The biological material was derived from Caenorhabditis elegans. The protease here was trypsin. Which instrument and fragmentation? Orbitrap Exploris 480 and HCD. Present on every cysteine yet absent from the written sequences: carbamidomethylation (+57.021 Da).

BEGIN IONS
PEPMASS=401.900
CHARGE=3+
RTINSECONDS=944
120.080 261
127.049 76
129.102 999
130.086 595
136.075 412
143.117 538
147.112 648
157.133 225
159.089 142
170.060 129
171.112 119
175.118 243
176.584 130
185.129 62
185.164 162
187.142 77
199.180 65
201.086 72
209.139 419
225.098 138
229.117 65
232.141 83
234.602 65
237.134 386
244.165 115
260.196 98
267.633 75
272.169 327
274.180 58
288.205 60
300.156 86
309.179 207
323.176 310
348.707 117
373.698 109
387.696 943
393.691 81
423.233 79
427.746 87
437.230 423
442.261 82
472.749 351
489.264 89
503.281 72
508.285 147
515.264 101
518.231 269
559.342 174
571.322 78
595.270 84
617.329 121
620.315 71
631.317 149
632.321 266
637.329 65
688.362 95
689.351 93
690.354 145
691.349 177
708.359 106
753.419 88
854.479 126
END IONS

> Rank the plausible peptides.
HVITGHEVAIK
Certainty: confident, 99%

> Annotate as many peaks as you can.
147.11 is y(1), 260.20 is y(2), 559.34 is y(5), 348.71 is y(6) 2+, 753.42 is y(7), 237.13 is b(2), 508.29 is b(5), 323.18 is b(6) 2+, 387.70 is b(7) 2+, 437.23 is b(8) 2+, 472.75 is b(9) 2+, 129.10 is y(1)-H2O, 130.09 is y(1)-NH3, 209.14 is a(2), 143.12 is VA-CO internal, 157.13 is AI-CO internal, 171.11 is VA internal, 185.13 is AI internal, 229.12 is EV internal, 300.16 is EVA internal

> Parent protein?
Serine/threonine-protein kinase par-1 (par-1, Q9TW45), residues 189 to 199.